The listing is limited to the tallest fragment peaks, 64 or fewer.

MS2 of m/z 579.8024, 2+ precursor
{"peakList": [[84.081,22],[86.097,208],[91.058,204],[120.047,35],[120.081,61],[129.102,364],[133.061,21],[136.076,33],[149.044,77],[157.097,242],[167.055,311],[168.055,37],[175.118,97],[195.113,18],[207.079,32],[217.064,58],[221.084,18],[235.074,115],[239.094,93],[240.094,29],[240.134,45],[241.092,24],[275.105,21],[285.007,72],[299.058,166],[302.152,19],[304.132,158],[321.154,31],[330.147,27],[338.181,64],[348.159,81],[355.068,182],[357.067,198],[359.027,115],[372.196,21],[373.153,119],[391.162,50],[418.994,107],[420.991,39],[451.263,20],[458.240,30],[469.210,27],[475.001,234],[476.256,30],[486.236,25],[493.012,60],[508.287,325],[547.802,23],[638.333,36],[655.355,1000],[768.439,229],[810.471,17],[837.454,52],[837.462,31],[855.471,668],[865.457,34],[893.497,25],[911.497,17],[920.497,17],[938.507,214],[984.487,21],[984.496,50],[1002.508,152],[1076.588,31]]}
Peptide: GVM[Oxidation]SIFGLYR [confident, 99%]
Modifications: oxidation on M3 | Calculated mass: 1157.5903 Da | Matched intensity: 66% | Cleavages seen: 8 of 9 | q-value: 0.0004 | Protein: Type IX secretion system membrane protein PorP/SprF (Fjoh_3951, A5FCV6) | Residues: 42-51 | Taxon: Flavobacterium johnsoniae | Residues the ladder does not order: G1-V2
Ions assigned: L/I immonium = 86.097 | F immonium = 120.081 | a(2) = 129.102 | Y immonium = 136.076 | b(2) = 157.097 | y(1) = 175.118 | internal M[Oxidation]S-CO = 207.079 | internal M[Oxidation]S-H2O = 217.064 | internal M[Oxidation]S = 235.074 | b(3)-CH4SO = 240.134 | b(3) = 304.132 | y(2)-NH3 = 321.154 | internal M[Oxidation]SI-H2O = 330.147 | y(2) = 338.181 | internal M[Oxidation]SI = 348.159 | b(4)-H2O = 373.153 | b(4) = 391.162 | y(3) = 451.263 | b(5)-H2O = 486.236 | y(4) = 508.287 | precursor-CH4SO 2+ = 547.802 | y(5)-NH3 = 638.333 | y(5) = 655.355 | y(6) = 768.439 | y(7)-H2O = 837.462 | y(7) = 855.471 | y(8)-CH4SO = 938.507 | b(9) = 984.487 | y(8)-H2O = 984.496 | y(8) = 1002.508

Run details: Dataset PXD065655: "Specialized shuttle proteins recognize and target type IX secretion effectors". The origin of the sample is Flavobacterium johnsoniae. Cells cross-linked with DSSO, lysed in DDM, anti-GFP agarose pull-down, short SDS-PAGE stacking, in-gel trypsin digest; nanoLC C18 50 cm, Q Exactive Plus, data-dependent top-10 HCD, label-free quantification. Experimental condition: strain: CJ1827 (streptomycin-resistant derivative of ATCC 17061); material: cell lysate; medium: Casitone Yeast Extract (CYE); extract: anti-GFP co-immunoprecipitation after DSSO cross-linking. Proteolysis: trypsin. Data acquired on Q Exactive Plus. Charge deconvolution was applied to those fragments whose charge was readable.